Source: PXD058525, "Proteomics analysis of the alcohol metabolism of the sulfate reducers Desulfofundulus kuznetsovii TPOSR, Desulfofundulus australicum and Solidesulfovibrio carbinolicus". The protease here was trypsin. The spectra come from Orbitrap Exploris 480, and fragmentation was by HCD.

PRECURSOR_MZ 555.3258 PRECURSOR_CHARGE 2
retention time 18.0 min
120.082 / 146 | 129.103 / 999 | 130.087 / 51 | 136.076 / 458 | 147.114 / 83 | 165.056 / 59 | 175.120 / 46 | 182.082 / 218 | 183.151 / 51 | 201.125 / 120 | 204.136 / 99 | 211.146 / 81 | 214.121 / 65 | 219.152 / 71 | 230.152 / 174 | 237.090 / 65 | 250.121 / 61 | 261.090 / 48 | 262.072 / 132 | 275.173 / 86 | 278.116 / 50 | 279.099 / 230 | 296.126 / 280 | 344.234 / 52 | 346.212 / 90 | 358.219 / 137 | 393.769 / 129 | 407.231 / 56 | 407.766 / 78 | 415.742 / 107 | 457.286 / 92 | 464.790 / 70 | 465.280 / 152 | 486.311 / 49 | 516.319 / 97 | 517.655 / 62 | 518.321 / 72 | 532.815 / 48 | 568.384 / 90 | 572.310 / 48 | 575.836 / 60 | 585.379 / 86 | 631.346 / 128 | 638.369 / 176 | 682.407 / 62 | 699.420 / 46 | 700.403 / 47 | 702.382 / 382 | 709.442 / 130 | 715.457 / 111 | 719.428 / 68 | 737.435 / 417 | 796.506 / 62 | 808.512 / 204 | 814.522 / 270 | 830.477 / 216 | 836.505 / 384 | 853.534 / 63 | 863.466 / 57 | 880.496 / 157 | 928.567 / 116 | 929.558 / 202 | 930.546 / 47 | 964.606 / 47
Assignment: TKKPIFVNY
How sure: 98%
Modifications: none | Monoisotopic mass: 1108.6281 Da | Precursor mass error: +8.1 ppm | Intensity explained: 31% | Cleavages seen: 5 of 8 | Protein match: Acyl-CoA synthetase (C3Y92_09500, A0A4P6HLJ4) | Cleavage: one end was not made by the enzyme
Fragment ions: 120.082 immonium F | 136.076 immonium Y | 182.082 y1 | 230.152 b2 | 278.116 y2-H2O | 279.099 y2-NH3 | 296.126 y2 | 407.766 b7(2+) | 457.286 int(PIFV) | 464.790 b8(2+) | 486.311 int(KPIF) | 568.384 b5 | 715.457 b6 | 796.506 b7-H2O | 814.522 b7 | 863.466 y7-NH3 | 880.496 y7 | 928.567 b8